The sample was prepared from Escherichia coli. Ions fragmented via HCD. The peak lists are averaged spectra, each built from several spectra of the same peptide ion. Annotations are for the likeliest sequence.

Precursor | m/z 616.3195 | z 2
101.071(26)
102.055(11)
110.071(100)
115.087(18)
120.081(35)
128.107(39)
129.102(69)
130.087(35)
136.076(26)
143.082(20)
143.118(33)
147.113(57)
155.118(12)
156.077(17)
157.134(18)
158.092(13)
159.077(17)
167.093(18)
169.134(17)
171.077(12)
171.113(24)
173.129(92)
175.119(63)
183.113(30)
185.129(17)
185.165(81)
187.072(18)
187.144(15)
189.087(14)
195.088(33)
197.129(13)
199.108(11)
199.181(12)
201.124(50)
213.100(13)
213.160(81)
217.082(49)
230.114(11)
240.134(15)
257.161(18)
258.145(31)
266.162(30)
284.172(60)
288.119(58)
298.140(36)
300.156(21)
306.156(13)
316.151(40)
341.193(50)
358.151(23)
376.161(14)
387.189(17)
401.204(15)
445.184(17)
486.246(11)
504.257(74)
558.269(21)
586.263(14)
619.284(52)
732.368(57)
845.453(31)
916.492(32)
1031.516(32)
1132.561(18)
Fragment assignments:
110.07 → imm. H
129.10 → y1-H2O
130.09 → y1-NH3
136.08 → imm. Y
147.11 → y1
157.13 → int AL-CO
159.08 → int DA-CO
167.09 → int GH-CO
173.13 → a2
183.11 → b2-H2O
185.13 → int AL
187.07 → int DA
189.09 → int TD-CO
195.09 → int GH
201.12 → b2
217.08 → int TD
266.16 → y2-H2O
284.17 → y2
288.12 → int TDA
298.14 → b3-H2O
300.16 → int DAL
316.15 → b3
341.19 → y3
358.15 → int YGH
387.19 → b4
401.20 → int TDAL
486.25 → y4-H2O
504.26 → y4
558.27 → y10-NH3²⁺
619.28 → y5
732.37 → y6
845.45 → y7
916.49 → y8
1031.52 → y9
1132.56 → y10
Possible identities: {"VTDALLDYGHK": "99%"}
Modifications: none; Bond coverage: 10 of 10; From protein: HTH-type transcriptional regulator ArgP (argP, P0A8S1); Residues whose order the peaks leave open: none